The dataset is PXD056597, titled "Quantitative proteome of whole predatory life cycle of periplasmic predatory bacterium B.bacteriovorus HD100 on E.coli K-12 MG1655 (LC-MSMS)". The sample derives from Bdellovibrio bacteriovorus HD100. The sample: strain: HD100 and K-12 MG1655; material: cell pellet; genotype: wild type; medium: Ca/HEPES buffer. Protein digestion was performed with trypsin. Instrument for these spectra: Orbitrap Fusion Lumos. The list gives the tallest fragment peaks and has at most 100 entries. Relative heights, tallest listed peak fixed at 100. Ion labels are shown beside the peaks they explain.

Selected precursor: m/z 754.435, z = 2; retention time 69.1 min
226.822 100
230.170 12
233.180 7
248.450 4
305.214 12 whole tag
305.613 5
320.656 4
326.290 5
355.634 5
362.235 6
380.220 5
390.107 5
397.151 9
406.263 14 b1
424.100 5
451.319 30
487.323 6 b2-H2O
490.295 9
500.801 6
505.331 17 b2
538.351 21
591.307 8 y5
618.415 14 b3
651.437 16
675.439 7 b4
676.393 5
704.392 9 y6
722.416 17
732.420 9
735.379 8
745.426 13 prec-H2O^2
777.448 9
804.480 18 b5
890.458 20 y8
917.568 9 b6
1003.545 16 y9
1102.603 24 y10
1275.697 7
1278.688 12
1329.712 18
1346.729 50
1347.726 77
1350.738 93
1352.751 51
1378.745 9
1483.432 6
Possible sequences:
- [+304.2071]-TVIGEITSVER [high, 99%]
Theoretical neutral mass: 1506.8578 Da | Share of listed intensity explained: 23% | Bond coverage: 6 of 10 | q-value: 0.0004 | From protein: Uncharacterized protein (Bd2162, Q6ML58) | Position in protein: 37-47 | Neutral mass: 1506.855 Da | Residues the ladder does not order: T7-R11